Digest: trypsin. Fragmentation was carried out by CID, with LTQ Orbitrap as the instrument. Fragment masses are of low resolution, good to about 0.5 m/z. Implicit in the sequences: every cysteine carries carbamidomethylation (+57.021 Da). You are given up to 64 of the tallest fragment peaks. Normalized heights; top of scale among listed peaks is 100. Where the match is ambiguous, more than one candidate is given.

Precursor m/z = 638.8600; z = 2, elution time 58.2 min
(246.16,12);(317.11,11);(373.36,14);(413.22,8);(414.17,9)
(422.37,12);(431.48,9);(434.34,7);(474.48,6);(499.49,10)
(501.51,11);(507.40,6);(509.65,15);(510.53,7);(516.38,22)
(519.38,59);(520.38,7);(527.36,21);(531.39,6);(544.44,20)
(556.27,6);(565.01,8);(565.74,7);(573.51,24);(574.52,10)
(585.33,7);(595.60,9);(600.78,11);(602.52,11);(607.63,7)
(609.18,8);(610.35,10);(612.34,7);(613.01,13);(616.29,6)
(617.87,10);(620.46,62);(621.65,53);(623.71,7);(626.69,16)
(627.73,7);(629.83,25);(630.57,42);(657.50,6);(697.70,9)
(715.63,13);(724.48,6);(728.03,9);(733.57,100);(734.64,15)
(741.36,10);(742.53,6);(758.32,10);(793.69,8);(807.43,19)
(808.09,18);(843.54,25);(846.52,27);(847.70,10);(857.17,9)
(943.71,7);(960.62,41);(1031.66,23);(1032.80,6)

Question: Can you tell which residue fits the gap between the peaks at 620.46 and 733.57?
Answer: Here the gap is 113.11, a match for leucine or isoleucine (L/I) with its residue mass of 113.08.

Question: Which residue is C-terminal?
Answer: Lysine, symbol K.

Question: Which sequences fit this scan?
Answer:
1. MNANIITPFKK	99%

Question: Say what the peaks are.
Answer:
246.16 b2
317.11 b3
413.22 b4-H2O
414.17 b4-NH3
422.37 y3
507.40 y9-H2O 2+
516.38 y9 2+ or a5
519.38 y4
520.38 y4 13C
527.36 b5-NH3
544.44 b5
573.51 y10 2+
620.46 y5
629.83 prec-H2O 2+
657.50 b6
733.57 y6
734.64 y6 13C
741.36 b7-NH3
742.53 b7-NH3 13C
758.32 b7
846.52 y7
847.70 y7 13C
943.71 y8-NH3
960.62 y8
1031.66 y9
1032.80 y9 13C

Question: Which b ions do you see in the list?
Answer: b2, b3, b5, b6 and b7.

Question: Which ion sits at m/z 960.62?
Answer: What appears at m/z 960.62 is y8, namely the last 8 residues (NIITPFKK), charge 1+.

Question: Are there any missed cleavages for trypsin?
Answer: Missed after K10; count 1.